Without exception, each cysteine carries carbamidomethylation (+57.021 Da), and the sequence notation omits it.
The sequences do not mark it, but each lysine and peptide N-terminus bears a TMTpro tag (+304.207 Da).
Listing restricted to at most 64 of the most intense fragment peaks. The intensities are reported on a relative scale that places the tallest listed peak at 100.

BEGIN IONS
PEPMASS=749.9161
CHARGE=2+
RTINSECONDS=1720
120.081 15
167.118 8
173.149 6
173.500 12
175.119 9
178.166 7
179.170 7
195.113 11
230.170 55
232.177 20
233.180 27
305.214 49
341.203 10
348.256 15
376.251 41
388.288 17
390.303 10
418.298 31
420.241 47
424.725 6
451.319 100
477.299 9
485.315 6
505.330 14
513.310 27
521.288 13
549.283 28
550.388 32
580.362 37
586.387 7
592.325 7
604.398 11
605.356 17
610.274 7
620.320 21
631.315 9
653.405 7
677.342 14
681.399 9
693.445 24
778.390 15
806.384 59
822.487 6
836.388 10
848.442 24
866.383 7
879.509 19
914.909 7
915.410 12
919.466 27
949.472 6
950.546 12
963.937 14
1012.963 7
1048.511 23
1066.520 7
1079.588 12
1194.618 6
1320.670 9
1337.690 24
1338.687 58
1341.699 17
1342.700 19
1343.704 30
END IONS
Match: DEAGEIEK (almost certain)
Mods: only the fixed ones
Formula: C52[13C]14H109N11[15N]4O23
Precursor error: +0.3 ppm
Intensity explained: 42%
Bonds covered: 7 of 7
Residues the ladder does not order: none
Annotation: 451.319 (y(1)), 580.362 (y(2)), 693.445 (y(3)), 822.487 (y(4)), 879.509 (y(5)), 950.546 (y(6)), 1079.588 (y(7)), 420.241 (b(1)), 549.283 (b(2)), 620.320 (b(3)), 677.342 (b(4)), 806.384 (b(5)), 919.466 (b(6)), 1048.511 (b(7)), 521.288 (a(2)), 592.325 (a(3)), 778.390 (a(5)), 305.214 (tag ion)

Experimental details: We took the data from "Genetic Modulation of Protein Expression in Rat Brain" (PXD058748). Sample: Rattus norvegicus. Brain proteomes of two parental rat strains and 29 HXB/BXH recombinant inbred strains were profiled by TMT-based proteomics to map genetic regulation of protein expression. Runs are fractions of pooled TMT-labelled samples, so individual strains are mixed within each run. The sample: material: whole brain. Protein digestion was performed with trypsin. Note that the data were acquired on Orbitrap Fusion with HCD fragmentation.